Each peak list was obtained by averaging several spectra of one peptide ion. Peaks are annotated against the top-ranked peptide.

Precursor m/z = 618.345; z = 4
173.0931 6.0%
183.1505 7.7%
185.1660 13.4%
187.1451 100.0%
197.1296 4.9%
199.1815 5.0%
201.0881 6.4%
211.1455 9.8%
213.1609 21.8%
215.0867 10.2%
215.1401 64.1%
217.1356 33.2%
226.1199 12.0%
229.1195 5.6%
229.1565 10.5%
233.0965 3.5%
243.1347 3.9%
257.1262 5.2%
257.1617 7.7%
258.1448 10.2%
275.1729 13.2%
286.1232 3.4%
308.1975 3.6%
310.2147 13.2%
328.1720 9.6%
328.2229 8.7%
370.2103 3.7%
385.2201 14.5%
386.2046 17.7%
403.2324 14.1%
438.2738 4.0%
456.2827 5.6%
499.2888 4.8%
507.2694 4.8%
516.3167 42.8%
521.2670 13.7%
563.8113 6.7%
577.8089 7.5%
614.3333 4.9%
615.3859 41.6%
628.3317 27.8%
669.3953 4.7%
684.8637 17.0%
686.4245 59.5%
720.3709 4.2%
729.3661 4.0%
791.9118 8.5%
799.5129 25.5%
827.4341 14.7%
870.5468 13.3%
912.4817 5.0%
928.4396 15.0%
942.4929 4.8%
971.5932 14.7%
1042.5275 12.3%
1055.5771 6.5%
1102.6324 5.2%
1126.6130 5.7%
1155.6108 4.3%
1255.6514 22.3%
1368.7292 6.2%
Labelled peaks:
173.0931 int(TA)
185.1660 int(VL-CO)
187.1451 a2
197.1296 b2-H2O
201.0881 int(AE)
213.1609 int(VL)
215.0867 int(MT-H2O)
215.1401 b2
233.0965 int(MT)
243.1347 int(EI)
257.1262 int(QQ)
257.1617 y2-H2O
258.1448 y2-NH3
275.1729 y2
308.1975 y5++
310.2147 b3-H2O
328.2229 b3
370.2103 int(LQQ)
385.2201 y3-H2O
386.2046 y3-NH3
403.2324 y3
438.2738 b5-H2O
456.2827 b5
499.2888 y4-NH3
516.3167 y4
563.8113 b12++
615.3859 y5
628.3317 b13++
669.3953 y6-NH3
686.4245 y6
791.9118 b16-H2O++
799.5129 y7
827.4341 b17-H2O++
870.5468 y8
942.4929 b10
971.5932 y9
1055.5771 b11
1102.6324 y10
1126.6130 b12
1255.6514 b13
1368.7292 b14
Rank 1: TLLGADDKAGIAEIMTALAVLQQK
Match confidence: firm, 99%
Could also be: none close
Mods: none | Elemental formula: C108H188N28O35S | Explained intensity: 78% | Organism: Escherichia coli | Stretches of unproven order: T1-L2, G4-A5, D6-G10, Q23-K24

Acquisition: The material is from Escherichia coli. The fragmentation method was HCD.